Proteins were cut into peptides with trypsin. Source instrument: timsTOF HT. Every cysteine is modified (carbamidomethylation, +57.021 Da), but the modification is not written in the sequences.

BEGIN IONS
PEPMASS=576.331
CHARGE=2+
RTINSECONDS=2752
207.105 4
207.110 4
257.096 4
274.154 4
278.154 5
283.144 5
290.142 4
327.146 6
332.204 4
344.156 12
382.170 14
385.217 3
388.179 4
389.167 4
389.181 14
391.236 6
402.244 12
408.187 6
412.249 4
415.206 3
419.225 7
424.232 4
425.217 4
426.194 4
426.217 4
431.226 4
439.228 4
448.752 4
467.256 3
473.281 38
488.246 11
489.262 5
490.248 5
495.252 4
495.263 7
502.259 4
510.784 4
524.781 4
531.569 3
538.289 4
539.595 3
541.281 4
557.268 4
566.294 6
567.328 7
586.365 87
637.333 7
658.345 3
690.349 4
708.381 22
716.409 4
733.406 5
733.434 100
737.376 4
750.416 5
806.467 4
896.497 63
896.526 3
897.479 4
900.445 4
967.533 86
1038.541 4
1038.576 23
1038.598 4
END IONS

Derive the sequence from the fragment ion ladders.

The uncharged mass of the precursor at m/z 576.331 (2+) is 1150.647 Da.

y series, read from the C-terminus, beginning at water plus a proton (19.018):
y? 402.244: +383.226 = an unassigned stretch
y? 473.281: +71.037 = A
y? 586.365: +113.084 = L/I
y? 733.434: +147.069 = F
y? 896.497: +163.063 = Y
y? 967.533: +71.036 = A
y? 1038.576: +71.043 = A
Intact peptide (MH+) less the final y ion: 113.08 = L/I

b series (read from the N-terminus; start 1.007, a proton):
b? 419.225: +418.218 = an unassigned stretch
b? 566.294: +147.069 = F
b? 750.416: +184.122 = possibly A + L/I
Gap between the last b ion and the whole peptide (MH+, less water): 383.23 = an unassigned stretch

These steps get as far as LAAYFLA[383.226], leaving the gaps open. Leu and Ile weigh the same, so both are written L.

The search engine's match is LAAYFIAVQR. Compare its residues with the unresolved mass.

- VQR: calculated 383.228, observed 383.226
Peptide mass: 1150.650 Da (calculated).

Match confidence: 0.99
Interpreted peaks: y3 (402.244) | y4 (473.281) | y5 (586.365) | y6 (733.434) | y7 (896.497) | y7++ (448.752) | y8 (967.533) | y9 (1038.576) | b4 (419.225) | b5 (566.294) | b7 (750.416) | y3-NH3 (385.217) | y6-NH3 (716.409) | a4 (391.236) | precursor-H2O++ (567.328)